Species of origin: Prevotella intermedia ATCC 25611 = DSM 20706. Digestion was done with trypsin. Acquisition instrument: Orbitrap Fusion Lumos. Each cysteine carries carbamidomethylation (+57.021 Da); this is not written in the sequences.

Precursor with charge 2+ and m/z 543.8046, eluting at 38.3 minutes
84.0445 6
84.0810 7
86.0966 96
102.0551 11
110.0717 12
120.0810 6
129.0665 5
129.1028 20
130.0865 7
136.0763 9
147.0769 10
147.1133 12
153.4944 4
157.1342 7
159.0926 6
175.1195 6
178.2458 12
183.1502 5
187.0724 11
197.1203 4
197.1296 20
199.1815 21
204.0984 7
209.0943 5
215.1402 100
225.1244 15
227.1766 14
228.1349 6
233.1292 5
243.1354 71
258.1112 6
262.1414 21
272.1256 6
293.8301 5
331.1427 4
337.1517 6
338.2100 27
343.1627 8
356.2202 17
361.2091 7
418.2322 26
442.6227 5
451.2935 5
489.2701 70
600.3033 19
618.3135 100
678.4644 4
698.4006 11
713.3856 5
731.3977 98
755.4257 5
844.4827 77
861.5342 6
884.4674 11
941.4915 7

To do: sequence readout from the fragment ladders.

A neutral mass of 1085.595 Da follows from the precursor at m/z 543.8046 with charge 2+.

Starting from water plus a proton (19.018), the y series reads from the C-terminus:
y1 147.1133: +128.0955 = K
y2 262.1414: +115.0281 = D
y3 361.2091: +99.0677 = V
y4 418.2322: +57.0231 = G
y5 489.2701: +71.0379 = A
y6 618.3135: +129.0434 = E
y7 731.3977: +113.0842 = L/I
y8 844.4827: +113.0850 = L/I
Intact peptide (MH+) less the final y ion: 242.12 = a mass that would fit E + L/I, or K + N, or N + Q

b series, N-terminal residue first, counted from a proton (1.007):
b2 243.1354: +242.1281 = a mass that would fit E + L/I, or K + N
b3 356.2202: +113.0848 = L/I

Result: [242.1281 Da]LLEAGVDK, incomplete where a mass is shown. Any L could be I.

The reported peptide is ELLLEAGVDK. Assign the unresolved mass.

Gap 242.1281 -> EL (242.127)
Whole peptide: calculated 1085.597 Da, measured 1085.595.

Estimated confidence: very strong, 99%
Explained peaks: {"Imm-E-H2O": 84.0445, "Imm-K-NH3": 84.0810, "Imm-L/I": 86.0966, "a1": 102.0551, "internal-AG": 129.0665, "y1-H2O": 129.1028, "y1-NH3": 130.0865, "y1": 147.1133, "internal-LL-CO": 199.1815, "a2": 215.1402, "b2-H2O": 225.1244, "internal-LL": 227.1766, "internal-AGV": 228.1349, "b2": 243.1354, "internal-EAG": 258.1112, "y2": 262.1414, "internal-GVD": 272.1256, "b3-H2O": 338.2100, "internal-AGVD": 343.1627, "b3": 356.2202, "y3": 361.2091, "y4": 418.2322, "b4-H2O": 451.2935, "y5": 489.2701, "y6-H2O": 600.3033, "y6": 618.3135, "y7-H2O": 713.3856, "y7": 731.3977, "y8": 844.4827}